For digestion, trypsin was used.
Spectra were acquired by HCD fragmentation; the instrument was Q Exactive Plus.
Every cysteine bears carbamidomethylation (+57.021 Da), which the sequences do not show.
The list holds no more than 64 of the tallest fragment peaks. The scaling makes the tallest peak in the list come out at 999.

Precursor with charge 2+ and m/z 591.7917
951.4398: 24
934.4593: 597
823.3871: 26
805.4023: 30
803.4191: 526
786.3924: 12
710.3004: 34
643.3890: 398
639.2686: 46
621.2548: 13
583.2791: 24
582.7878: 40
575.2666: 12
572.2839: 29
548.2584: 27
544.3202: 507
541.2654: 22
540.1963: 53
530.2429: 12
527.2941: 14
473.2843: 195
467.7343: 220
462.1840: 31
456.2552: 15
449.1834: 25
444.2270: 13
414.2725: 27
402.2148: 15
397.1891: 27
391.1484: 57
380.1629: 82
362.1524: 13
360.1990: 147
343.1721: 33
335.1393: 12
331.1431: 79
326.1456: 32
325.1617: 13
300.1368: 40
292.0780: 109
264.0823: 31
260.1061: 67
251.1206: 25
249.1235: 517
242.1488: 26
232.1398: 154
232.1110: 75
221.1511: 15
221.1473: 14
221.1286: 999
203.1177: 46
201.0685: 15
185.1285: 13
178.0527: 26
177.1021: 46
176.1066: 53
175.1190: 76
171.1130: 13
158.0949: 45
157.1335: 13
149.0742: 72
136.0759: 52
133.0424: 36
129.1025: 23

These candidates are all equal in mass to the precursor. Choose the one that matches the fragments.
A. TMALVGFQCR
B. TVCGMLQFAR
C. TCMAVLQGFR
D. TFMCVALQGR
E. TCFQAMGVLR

Choice D (TFMCVALQGR).

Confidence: 99%
Assigned peaks:
| m/z | ion |
|---|---|
| 221.1286 | a2 |
| 934.4593 | y8 |
| 803.4191 | y7 |
| 249.1235 | b2 |
| 544.3202 | y5 |
| 643.3890 | y6 |
| 467.7343 | y8^2 |
| 473.2843 | y4 |
| 232.1398 | y2 |
| 360.1990 | y3 |
| 292.0780 | internal-MC |
| 380.1629 | b3 |
| 331.1431 | internal-CVA |
| 175.1190 | y1 |
| 232.1110 | internal-CV-28 |
| 260.1061 | internal-CV |
| 391.1484 | internal-MCV |
| 540.1963 | b4 |
| 639.2686 | b5 |
| 158.0949 | y1-17 |
| 582.7878 | precursor-18^2 |
| 133.0424 | immonium C(cam) |
| 710.3004 | b6 |
| 343.1721 | y3-17 |
| 264.0823 | internal-MC-28 |
| 462.1840 | internal-MCVA |
| 242.1488 | internal-LQ |
| 823.3871 | b7 |
| 583.2791 | precursor-17^2 |
| 951.4398 | b8 |
| 541.2654 | y9^2 |
| 402.2148 | y7^2 |
| 456.2552 | y4-17 |
| 527.2941 | y5-17 |
| 362.1524 | b3-18 |
| 157.1335 | internal-AL-28 |
| 621.2548 | b5-18 |
| 444.2270 | internal-CVAL |
| 185.1285 | internal-AL |
| 171.1130 | internal-VA |
| 786.3924 | y7-17 |